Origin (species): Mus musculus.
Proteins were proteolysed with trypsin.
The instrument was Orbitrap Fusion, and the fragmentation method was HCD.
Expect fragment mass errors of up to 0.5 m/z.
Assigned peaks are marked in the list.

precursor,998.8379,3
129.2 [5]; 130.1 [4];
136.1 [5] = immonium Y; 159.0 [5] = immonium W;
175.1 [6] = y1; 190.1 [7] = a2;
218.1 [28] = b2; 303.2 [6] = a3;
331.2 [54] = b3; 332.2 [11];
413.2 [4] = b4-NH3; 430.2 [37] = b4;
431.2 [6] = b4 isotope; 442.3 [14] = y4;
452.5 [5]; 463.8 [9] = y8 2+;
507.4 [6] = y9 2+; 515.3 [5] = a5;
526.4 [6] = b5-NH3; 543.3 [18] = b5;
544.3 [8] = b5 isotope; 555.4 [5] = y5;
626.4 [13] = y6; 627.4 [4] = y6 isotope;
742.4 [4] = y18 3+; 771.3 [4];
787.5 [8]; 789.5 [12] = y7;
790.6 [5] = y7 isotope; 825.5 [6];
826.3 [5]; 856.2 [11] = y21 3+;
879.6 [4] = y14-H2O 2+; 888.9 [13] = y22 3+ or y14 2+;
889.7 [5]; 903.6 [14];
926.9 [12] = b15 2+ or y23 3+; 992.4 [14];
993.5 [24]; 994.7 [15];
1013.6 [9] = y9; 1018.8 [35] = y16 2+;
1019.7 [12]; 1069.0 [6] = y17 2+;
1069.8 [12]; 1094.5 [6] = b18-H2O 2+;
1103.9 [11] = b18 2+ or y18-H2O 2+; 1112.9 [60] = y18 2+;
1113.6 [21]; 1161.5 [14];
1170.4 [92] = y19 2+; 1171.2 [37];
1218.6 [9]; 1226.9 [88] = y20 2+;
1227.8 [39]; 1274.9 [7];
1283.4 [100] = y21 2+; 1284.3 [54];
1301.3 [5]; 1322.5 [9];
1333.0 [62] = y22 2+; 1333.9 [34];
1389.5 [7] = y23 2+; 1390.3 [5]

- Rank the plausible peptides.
  NCIVLIDSTPYRQWYESHYALPLGR (99%)

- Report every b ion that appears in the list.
  b2, b3, b4 and b5.

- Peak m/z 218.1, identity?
  Identity of m/z 218.1: b2 - the first 2 residues (NC), charge 1+.

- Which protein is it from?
  Small ribosomal subunit protein eS8 (Rps8, P62242), residues 99 to 123.